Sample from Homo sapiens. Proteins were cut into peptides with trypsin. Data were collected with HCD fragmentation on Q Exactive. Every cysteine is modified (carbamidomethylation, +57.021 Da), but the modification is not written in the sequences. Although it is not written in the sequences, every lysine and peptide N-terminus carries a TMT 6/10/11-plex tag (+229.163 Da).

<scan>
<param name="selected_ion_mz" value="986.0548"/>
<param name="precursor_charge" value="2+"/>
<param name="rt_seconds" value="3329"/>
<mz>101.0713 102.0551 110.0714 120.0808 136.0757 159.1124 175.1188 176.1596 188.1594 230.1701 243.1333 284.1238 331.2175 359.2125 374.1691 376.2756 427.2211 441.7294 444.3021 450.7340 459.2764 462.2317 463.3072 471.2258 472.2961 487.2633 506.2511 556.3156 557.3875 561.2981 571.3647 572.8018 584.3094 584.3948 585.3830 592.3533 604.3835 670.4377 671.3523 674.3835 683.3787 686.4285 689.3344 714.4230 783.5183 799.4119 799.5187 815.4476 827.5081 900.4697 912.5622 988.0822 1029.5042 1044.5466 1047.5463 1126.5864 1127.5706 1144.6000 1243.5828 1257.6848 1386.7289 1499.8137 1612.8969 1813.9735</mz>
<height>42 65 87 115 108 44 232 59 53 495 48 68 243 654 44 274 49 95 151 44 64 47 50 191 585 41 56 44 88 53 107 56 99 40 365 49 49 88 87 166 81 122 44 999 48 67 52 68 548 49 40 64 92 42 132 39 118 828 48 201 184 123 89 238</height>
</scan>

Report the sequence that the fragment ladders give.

Precursor record: m/z 986.0548 | charge 2+ | neutral mass 1970.095 Da.

Reading the y ions from the C-terminus, with water plus a proton (19.018) as the start:
y1 175.1188: +156.1010 = R
y 462.2317: +287.1129 = a gap, perhaps T + W
y 561.2981: +99.0664 = V
y 674.3835: +113.0854 = L/I
y 1047.5463: +373.1628 = a gap of unknown composition
y 1144.6000: +97.0537 = P
y 1257.6848: +113.0848 = L/I
y 1386.7289: +129.0441 = E
y 1499.8137: +113.0848 = L/I
y 1612.8969: +113.0832 = L/I
Last y -> MH+ (whole peptide): 358.21 = E with the terminal +229.16

Beginning at a proton (1.007), read the b ions from the N-terminus:
b1 359.2125: +358.2052 = E with the terminal +229.16
b2 472.2961: +113.0836 = L/I
b3 585.3830: +113.0869 = L/I
b4 714.4230: +129.0400 = E
b5 827.5081: +113.0851 = L/I

Partial sequence: ELLELP(373.1628 Da)LV(287.1129 Da)R. Mass does not tell L from I, so L stands for either.

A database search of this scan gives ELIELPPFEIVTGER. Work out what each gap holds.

PFE weighs 373.164, for the gap of 373.1628.
TGE weighs 287.112, for the gap of 287.1129.
The whole peptide comes to 1970.093 Da, against 1970.095 measured.

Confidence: 99%
Peak labels:
* 102.0551 = imm E
* 120.0808 = imm F
* 175.1188 = y1
* 230.1701 = cleaved tag
* 243.1333 = internal IE
* 331.2175 = a1
* 359.2125 = b1
* 374.1691 = internal PFE
* 444.3021 = a2
* 462.2317 = y4
* 471.2258 = internal PPFE
* 472.2961 = b2
* 557.3875 = a3
* 561.2981 = y5
* 572.8018 = y10++
* 584.3094 = internal PPFEI
* 585.3830 = b3
* 674.3835 = y6
* 683.3787 = internal PPFEIV
* 686.4285 = a4
* 714.4230 = b4
* 799.5187 = a5
* 827.5081 = b5
* 1047.5463 = y9
* 1126.5864 = y10-H2O
* 1127.5706 = y10-NH3
* 1144.6000 = y10
* 1257.6848 = y11
* 1386.7289 = y12
* 1499.8137 = y13
* 1612.8969 = y14